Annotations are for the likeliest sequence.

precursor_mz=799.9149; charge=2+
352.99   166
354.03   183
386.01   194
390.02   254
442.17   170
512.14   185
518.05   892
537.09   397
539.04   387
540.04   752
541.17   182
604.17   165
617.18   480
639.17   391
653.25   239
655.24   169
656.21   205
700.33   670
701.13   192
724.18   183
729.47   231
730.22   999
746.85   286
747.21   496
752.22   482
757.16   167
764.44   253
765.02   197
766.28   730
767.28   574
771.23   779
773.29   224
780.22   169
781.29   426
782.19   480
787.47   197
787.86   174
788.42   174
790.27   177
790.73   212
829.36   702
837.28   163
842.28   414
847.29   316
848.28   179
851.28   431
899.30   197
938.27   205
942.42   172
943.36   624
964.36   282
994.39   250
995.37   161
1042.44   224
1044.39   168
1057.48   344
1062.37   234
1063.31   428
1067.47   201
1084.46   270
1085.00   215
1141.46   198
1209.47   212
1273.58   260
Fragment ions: 390.02 is y3 +SQR | 537.09 is y4 +F | 700.33 is y5 +Y | 771.23 is y6 +A | 842.28 is y7 +A | 943.36 is y8 +T | 1042.44 is y9 +V | 656.21 is b6 | 757.16 is b7 +T | 899.30 is b9 +AA | 1062.37 is b10 +Y | 1209.47 is b11 +F | 639.17 is b6-NH3 | 1044.39 is b10-H2O | 790.73 is precursor-H2O++
Top hit: NSLELVTAAYFSQR (0.99)
Formula: C71H111N19O23
Mass error: +3.3 ppm
Explained intensity: 25%
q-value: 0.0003

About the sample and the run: Taxonomy: Rhizobium cf. leguminosarum. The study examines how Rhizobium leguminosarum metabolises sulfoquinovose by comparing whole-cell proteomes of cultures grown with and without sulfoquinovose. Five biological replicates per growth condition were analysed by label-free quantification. Protease used: trypsin. The instrument was LTQ Orbitrap Elite, and the fragmentation method was CID. Expect fragment mass errors of up to 0.5 m/z.